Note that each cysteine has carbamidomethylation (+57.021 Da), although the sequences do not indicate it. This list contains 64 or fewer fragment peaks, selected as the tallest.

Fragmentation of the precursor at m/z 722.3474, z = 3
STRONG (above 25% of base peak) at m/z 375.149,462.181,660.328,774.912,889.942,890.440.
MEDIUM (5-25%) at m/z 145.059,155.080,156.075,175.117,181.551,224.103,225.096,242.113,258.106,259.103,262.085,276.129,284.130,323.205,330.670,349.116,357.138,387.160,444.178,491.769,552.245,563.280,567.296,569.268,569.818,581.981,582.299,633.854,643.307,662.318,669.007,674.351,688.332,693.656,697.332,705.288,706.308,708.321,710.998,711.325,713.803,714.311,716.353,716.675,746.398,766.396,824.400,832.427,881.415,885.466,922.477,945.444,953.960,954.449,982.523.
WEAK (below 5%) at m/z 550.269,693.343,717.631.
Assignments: 175.117 y1, 563.280 y5, 660.328 y6, 330.670 y6²⁺, 885.466 y8, 982.523 y9, 491.769 y9²⁺, 569.818 y10²⁺, 633.854 y11²⁺, 746.398 y13²⁺, 774.912 y14²⁺, 832.427 y15²⁺, 889.942 y16²⁺, 953.960 y17²⁺, 145.059 b2, 259.103 b3, 387.160 b4, 643.307 y6-NH3, 766.396 y14-NH3²⁺, 881.415 y16-NH3²⁺, 945.444 y17-NH3²⁺, 716.353 parent-H2O³⁺, 716.675 parent-NH3³⁺, 155.080 internal-GP, 323.205 internal-PPK, 890.440 y16²⁺ iso1
Suggested sequence: SGNQDDGPQQRPPKPGGHHR
How sure: 0.99
PTMs: none
Theoretical neutral mass: 2164.0271 Da
Mass error: -3.1 ppm
Matched intensity: 52%
Bond coverage: 13 of 19
From protein: Proline-rich protein 4 (PRR4, Q16378)
Protein's organism: Homo sapiens
Order not fixed by the main ion series: S1-G2, P8-Q9, P13-K14, G16-H19

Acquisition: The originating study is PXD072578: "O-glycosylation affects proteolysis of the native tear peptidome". The sample comes from Homo sapiens. Was there a digestion step? No, the peptides were measured without protease treatment. The mass spectrometer used was Orbitrap Eclipse, with HCD as the fragmentation method.